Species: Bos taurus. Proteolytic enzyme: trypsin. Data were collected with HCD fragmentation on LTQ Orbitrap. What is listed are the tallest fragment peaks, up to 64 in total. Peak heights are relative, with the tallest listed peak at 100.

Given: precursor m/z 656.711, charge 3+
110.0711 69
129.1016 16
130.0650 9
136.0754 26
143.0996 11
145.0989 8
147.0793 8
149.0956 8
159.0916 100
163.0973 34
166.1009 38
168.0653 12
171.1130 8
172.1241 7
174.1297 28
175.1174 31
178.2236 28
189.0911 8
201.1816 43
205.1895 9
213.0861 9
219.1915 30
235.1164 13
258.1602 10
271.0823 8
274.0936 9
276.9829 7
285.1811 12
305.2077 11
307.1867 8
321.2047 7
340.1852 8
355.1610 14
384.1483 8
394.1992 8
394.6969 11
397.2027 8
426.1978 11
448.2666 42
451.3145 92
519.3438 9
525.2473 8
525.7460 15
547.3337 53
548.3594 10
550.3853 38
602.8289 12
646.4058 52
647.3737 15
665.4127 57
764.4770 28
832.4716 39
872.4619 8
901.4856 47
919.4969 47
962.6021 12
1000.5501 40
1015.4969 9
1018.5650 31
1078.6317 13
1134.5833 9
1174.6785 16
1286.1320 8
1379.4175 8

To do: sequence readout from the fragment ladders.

At charge 3+, a precursor m/z of 656.711 gives a neutral mass of 1967.111 Da.

The y series goes from the C-terminus, and its starting value is water plus a proton (19.018):
y1 451.3145: +432.2967 = K(+304.21)
y2 550.3853: +99.0708 = V
y3 665.4127: +115.0274 = D
y4 764.4770: +99.0643 = V
From the last y ion to the whole peptide (MH+): 1203.64 = an unresolved gap

b series read N-terminus first; origin at a proton (1.007):
b1 448.2666: +447.2593 = E(+14.02) with the terminal +304.21
b2 547.3337: +99.0671 = V
b3 646.4058: +99.0721 = V
b? 832.4716: +186.0658 = tentatively W, or A + D, or E + G, order unknown
b? 919.4969: +87.0253 = S
b? 1018.5650: +99.0681 = V

b 1018.5650 plus y 764.4770 differs from the neutral mass plus two protons by 186.08 = W

That gives [+304.2054]-E[+14.0157]VV<186.0658>SVWVDVK[+304.2054]; these steps do not settle the rest.

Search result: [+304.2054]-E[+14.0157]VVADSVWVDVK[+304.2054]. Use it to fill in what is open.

The gap of 186.0658 is AD, calculated 186.064.
Total: 1967.119 Da calculated, 1967.111 Da from the precursor.

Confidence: 0.90
Fragment matches: 451.31 -> y1, 550.39 -> y2, 665.41 -> y3, 764.48 -> y4, 448.27 -> b1, 547.33 -> b2, 646.41 -> b3, 832.47 -> b5, 919.50 -> b6, 1018.57 -> b7, 901.49 -> b6-H2O, 1000.55 -> b7-H2O, 519.34 -> a2, 171.11 -> internal VA, 159.09 -> W immonium